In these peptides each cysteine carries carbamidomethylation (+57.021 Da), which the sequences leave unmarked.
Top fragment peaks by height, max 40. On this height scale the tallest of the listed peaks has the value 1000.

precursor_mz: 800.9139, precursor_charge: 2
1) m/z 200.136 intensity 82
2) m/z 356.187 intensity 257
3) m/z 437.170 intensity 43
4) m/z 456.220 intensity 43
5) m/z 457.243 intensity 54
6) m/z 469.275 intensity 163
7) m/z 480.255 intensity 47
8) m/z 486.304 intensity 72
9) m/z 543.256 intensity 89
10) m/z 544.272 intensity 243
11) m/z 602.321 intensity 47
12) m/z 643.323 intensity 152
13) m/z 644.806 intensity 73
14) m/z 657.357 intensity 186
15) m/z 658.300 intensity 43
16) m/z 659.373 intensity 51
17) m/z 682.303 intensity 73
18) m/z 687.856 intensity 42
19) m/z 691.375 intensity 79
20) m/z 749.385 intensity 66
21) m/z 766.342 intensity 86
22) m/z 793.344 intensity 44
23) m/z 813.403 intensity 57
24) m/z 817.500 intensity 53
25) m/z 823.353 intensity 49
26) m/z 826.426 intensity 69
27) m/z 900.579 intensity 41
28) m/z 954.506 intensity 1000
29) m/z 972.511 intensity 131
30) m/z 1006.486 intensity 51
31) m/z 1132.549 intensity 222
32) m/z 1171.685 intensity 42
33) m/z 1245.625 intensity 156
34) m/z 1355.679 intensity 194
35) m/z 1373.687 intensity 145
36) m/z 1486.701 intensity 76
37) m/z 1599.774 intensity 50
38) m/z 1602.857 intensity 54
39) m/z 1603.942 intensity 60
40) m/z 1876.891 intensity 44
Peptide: NIQLCW(ox)ILSYFK (confidence 75%)
Observed mass: 1599.813 Da
Peak assignments: 457.243 y3 +YFK | 544.272 y4 +S | 657.357 y5 +L | 972.511 y7 +W(ox)I | 1132.549 y8 +C | 1245.625 y9 +L | 1373.687 y10 +Q | 356.187 b3 +NIQ | 469.275 b4 +L | 954.506 y7-H2O | 1355.679 y10-H2O | 200.136 a2

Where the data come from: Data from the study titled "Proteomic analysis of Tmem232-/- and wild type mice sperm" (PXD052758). The sample under study is from Mus musculus. Protease for the digest: trypsin. Run on timsTOF Pro. Fragments with a clear isotope pattern were recalculated as singly charged ions.